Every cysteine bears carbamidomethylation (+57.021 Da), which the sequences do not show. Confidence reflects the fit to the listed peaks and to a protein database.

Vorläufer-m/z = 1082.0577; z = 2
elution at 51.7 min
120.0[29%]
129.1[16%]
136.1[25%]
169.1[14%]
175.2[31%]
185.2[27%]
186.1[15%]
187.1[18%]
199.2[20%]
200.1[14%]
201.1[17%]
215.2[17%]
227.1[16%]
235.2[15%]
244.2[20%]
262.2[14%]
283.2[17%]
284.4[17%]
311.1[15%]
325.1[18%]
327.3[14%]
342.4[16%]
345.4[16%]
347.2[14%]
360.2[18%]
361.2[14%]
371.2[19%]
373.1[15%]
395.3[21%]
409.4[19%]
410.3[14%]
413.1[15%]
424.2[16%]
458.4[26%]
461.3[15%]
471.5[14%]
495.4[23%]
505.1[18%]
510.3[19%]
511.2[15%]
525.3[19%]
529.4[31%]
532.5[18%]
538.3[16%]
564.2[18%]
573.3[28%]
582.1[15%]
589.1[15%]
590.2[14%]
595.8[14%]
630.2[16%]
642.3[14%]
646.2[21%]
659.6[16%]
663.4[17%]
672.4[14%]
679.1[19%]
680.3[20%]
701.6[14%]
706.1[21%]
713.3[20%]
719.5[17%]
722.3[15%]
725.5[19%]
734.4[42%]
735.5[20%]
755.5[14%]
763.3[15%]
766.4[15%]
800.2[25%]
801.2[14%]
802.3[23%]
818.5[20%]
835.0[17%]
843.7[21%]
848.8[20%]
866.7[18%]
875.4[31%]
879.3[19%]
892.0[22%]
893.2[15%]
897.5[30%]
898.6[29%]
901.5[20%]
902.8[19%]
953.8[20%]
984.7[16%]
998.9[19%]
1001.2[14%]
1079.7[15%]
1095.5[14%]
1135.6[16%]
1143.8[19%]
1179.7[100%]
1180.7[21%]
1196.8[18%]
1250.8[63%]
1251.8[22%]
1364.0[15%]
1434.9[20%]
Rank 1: FEM(+15.99)AYAALAPNLNVIAPWR - almost certain
Modified residues: oxidation on M3 | Formula: C101H151N25O26S | Mass error: +1.2 ppm | Share of listed intensity explained: 21% | Bond coverage: 9 of 18 | From protein: Argininosuccinate synthase (argG, P57158)
Matched peaks: y1 +R = 175.2 | y3 +PW = 458.4 | y4 +A = 529.4 | y10 = 1179.7 | y11 +A = 1250.8 | y12 +L = 1364.0 | y13 +A = 1434.9 | y15++ +YA = 835.0 | b3 +FEM(+15.99) = 424.2 | b4 +A = 495.4 | immonium Y = 136.1 | y10 isotope = 1180.7 | y11 isotope = 1251.8

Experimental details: This one is from Buchnera aphidicola str. APS (Acyrthosiphon pisum). Sample conditions: strain: APS (symbiont of Acyrthosiphon pisum); material: Buchnera cells isolated from pea aphids; host: Acyrthosiphon pisum line LSR1, 4th instar. Proteins were subjected to digestion with trypsin. The instrument was Orbitrap Fusion. Fragments were measured at unit resolution, so match them within 0.5 m/z.